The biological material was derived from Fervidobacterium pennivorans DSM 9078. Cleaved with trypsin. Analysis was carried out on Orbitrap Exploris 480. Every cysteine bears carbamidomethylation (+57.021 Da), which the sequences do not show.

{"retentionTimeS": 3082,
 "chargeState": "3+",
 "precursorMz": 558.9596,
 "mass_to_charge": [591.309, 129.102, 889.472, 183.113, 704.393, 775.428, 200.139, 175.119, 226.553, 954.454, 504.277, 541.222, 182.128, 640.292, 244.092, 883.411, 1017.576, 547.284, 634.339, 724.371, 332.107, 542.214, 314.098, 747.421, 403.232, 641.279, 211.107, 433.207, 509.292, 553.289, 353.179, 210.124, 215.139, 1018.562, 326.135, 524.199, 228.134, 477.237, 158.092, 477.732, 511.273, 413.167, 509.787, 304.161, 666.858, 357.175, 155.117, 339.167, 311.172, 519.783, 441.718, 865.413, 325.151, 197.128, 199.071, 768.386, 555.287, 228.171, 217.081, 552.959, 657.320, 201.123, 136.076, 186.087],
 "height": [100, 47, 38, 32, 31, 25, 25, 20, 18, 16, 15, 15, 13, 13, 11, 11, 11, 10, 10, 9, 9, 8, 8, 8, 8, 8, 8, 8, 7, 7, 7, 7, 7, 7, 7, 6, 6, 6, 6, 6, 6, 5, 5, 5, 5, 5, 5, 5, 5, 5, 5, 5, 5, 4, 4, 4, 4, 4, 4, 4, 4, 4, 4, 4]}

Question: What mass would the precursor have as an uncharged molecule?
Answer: Result 1673.857 Da; calc: (m/z − 1.00728) × 3.

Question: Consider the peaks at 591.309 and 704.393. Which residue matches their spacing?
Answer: Subtraction gives 113.084, which matches the residue mass of leucine or isoleucine (L/I) (113.084).

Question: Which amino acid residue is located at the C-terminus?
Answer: Arginine, i.e. R.

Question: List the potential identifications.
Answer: QVDSEVKNAISTVER, almost certain, 99%

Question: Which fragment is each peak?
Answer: 591.309 -> y(5), 889.472 -> y(8), 183.113 -> internal-IS-18, 704.393 -> y(6), 775.428 -> y(7), 200.139 -> a(2), 175.119 -> y(1), 954.454 -> b(9)-17, 504.277 -> y(4), 541.222 -> b(5)-18, 640.292 -> b(6)-18, 883.411 -> b(8)-17, 1017.576 -> y(9), 724.371 -> y(13)^2, 332.107 -> internal-DSE, 542.214 -> b(5)-17, 314.098 -> internal-DSE-18, 403.232 -> y(3), 641.279 -> b(6)-17, 211.107 -> b(2)-17, 509.292 -> y(9)^2, 553.289 -> prec-17^3, 210.124 -> b(2)-18, 326.135 -> b(3)-17, 228.134 -> b(2), 477.237 -> b(9)-18^2, 158.092 -> y(1)-17, 477.732 -> b(9)-17^2, 413.167 -> b(4)-17, 304.161 -> y(2), 666.858 -> y(12)^2, 441.718 -> b(8)-18^2, 325.151 -> b(3)-18, 199.071 -> internal-SE-18, 768.386 -> b(7)-18, 228.171 -> internal-VK, 217.081 -> internal-SE, 552.959 -> prec-18^3, 201.123 -> internal-IS, 186.087 -> internal-NA

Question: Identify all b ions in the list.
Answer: b2.

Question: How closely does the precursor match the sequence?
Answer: The deviation from the calculated m/z of 558.9601 is -0.9 ppm.

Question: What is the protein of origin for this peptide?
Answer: S-layer protein (Ferpe_1133, H9UCJ1), residues 355 to 369.